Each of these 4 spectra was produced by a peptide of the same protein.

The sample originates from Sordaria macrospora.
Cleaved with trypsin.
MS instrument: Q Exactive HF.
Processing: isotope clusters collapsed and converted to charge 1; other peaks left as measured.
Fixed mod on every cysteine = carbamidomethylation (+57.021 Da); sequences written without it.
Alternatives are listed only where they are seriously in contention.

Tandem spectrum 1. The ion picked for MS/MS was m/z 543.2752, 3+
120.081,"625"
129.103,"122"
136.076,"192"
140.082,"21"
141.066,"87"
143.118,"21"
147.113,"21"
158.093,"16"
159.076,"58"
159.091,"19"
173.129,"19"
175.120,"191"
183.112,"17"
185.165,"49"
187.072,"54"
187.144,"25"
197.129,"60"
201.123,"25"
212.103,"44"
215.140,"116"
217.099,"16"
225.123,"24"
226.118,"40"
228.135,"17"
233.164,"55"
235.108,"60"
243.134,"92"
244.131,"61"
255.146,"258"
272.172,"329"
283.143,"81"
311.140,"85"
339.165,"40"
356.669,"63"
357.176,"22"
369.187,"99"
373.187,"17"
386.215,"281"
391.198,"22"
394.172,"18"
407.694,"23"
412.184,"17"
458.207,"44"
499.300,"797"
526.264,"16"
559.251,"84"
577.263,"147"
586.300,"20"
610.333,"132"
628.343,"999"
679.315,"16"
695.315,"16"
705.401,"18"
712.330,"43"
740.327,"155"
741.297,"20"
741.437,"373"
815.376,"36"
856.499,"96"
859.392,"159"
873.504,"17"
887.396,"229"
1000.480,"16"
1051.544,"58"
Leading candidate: ADDKFYFLELNPR 99%
Fragment annotation:
y1 175.120
y2 272.172
y3 386.215
y4 499.300
y5 628.343
b2 187.072
b5 577.263
b6 740.327
b7 887.396
b8 1000.480
y1-NH3 158.093
y2-NH3 255.146
y3-NH3 369.187
y5-H2O 610.333
b4-H2O 412.184
b5-H2O 559.251
a2 159.076
a6 712.330
internal-NP 212.103
internal-LE-CO 215.140
internal-LE-H2O 225.123
internal-LN 228.135
internal-LE 243.134
internal-DK 244.131
internal-FY-CO 283.143
internal-FY 311.140
internal-ELN-H2O 339.165
internal-ELN 357.176
internal-DKF 391.198
internal-FYF 458.207
internal-KFYF 586.300
imm(F) 120.081
imm(Y) 136.076

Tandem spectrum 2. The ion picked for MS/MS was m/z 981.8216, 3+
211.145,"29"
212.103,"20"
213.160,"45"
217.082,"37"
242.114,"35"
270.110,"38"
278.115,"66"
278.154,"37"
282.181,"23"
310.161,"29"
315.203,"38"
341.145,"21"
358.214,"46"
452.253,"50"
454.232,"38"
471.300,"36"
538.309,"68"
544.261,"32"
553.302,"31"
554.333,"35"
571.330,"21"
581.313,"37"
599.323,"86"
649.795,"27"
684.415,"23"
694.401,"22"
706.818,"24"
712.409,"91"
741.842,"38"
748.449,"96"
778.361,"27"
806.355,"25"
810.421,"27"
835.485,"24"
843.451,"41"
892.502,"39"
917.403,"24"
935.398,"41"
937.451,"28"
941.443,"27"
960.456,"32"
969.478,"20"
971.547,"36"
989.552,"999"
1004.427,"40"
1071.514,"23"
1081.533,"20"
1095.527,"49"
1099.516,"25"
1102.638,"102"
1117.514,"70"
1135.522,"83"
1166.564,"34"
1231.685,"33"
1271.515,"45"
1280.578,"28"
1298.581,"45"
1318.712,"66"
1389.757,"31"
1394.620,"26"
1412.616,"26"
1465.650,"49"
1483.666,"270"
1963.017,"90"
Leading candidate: VLSEDN(deam)FESLYNAAASEIPGSPIFIMK 95%
Fragment annotation:
y2 278.154
y4 538.309
y6 748.449
y7 835.485
y8 892.502
y9 989.552
y10 1102.638
y11 1231.685
y12 1318.712
y13 1389.757
b2 213.160
b5 544.261
b7 806.355
b8 935.398
b10 1135.522
b11 1298.581
b12 1412.616
b13 1483.666
y9-H2O 971.547
b3-H2O 282.181
b8-H2O 917.403
b9-H2O 1004.427
b10-H2O 1117.514
b11-H2O 1280.578
b12-H2O 1394.620
b13-H2O 1465.650
a7 778.361
internal-IP 211.145
internal-SE 217.082
internal-PGS 242.114
internal-YN 278.115
internal-PIF 358.214
internal-PGSPI 452.253
internal-PIFI 471.300
internal-PGSPIF 599.323

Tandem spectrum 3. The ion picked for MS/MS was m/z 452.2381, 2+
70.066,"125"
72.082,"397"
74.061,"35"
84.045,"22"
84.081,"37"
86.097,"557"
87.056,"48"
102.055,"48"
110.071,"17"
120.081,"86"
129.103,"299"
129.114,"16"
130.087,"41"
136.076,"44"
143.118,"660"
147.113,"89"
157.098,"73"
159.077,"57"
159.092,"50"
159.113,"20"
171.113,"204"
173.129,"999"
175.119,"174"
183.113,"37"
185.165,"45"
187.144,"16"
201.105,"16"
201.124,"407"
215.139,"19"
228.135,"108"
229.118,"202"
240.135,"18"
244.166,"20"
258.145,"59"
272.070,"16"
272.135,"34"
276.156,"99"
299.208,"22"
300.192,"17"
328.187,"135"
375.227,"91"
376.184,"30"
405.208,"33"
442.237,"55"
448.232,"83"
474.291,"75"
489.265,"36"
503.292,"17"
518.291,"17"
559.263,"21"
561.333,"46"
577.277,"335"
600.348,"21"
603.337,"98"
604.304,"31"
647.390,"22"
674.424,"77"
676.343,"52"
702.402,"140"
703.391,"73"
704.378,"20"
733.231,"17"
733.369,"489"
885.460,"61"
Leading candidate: GLGVECLR 98%
Fragment annotation:
y1 175.119
y3 448.232
y4 577.277
y5 676.343
y6 733.369
b2 171.113
b3 228.135
y4-H2O 559.263
a2 143.118
internal-GV-CO 129.103
internal-GV 157.098
internal-VE-CO 201.124
internal-VE 229.118
imm(V) 72.082
imm(E-H2O) 84.045
imm(L/I) 86.097
imm(E) 102.055
imm(R) 129.114

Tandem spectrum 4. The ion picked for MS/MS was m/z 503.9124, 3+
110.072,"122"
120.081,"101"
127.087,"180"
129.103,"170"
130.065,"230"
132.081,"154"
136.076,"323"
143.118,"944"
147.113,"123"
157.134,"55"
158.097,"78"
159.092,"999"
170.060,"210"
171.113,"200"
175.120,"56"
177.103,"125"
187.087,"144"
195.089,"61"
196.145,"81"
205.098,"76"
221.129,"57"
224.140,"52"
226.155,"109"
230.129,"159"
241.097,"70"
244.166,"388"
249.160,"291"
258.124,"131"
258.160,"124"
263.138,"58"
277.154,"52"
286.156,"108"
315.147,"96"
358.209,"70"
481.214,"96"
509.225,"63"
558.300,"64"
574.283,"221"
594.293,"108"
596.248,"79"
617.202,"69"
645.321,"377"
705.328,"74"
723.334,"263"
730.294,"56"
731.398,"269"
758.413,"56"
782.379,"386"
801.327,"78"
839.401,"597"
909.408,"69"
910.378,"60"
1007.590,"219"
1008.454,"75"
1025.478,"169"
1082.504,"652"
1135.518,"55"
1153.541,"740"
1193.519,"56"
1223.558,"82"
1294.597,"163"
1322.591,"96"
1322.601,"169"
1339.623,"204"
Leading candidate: AVWAGWGHASENPK 99%
Fragment annotation:
y1 147.113
y2 244.166
y3 358.209
y5 574.283
y6 645.321
y7 782.379
y8 839.401
y9 1025.478
y10 1082.504
y11 1153.541
y12 1339.623
b2 171.113
y1-H2O 129.103
y2-H2O 226.155
y9-NH3 1008.454
y12-NH3 1322.591
a2 143.118
internal-GH 195.089
internal-WA-CO 230.129
internal-WA 258.124
internal-VW-CO 258.160
internal-VW 286.156
internal-WAG 315.147
imm(H) 110.072
imm(W) 159.092

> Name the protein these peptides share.
Biotin carboxylase (SMACR_09567, A0A8S8ZG96).